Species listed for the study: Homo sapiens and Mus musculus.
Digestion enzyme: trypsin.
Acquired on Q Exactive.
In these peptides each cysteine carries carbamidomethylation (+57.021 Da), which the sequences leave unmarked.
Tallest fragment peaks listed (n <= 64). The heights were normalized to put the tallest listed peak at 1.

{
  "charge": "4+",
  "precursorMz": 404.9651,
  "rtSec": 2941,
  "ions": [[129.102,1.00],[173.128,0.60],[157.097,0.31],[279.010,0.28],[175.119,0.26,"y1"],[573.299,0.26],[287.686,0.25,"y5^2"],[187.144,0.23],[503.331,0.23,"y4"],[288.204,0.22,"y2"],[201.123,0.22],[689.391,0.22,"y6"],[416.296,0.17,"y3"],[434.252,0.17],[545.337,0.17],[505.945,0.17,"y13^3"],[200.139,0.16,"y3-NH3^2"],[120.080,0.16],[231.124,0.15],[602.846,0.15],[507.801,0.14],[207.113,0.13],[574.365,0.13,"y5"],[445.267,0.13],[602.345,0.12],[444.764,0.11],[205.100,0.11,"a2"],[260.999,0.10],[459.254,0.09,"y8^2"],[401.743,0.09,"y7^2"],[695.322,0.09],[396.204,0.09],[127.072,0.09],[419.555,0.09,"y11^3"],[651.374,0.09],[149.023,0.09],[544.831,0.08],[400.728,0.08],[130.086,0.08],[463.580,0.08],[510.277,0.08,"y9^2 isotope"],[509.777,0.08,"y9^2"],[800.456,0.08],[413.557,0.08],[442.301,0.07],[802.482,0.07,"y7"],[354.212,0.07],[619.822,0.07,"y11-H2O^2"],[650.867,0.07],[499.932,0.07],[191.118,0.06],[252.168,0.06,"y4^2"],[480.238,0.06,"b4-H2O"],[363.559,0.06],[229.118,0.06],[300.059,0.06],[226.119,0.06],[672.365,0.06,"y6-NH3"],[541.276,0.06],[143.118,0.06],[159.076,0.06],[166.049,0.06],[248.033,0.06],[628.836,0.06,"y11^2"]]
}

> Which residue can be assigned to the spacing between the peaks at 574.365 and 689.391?
The separation is 115.026, consistent with aspartate (D) at residue mass 115.027.

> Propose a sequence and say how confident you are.
TMKHTTDLDASKIR (very strong)

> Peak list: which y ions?
y1, y2, y3, y4, y5, y6, y7, y8, y9, y11 and y13.

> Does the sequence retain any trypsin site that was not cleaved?
No cut occurred after K3 and K12, so the count is 2.

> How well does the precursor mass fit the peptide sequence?
The calculated value is m/z 404.9661, and the resulting error is -2.4 ppm.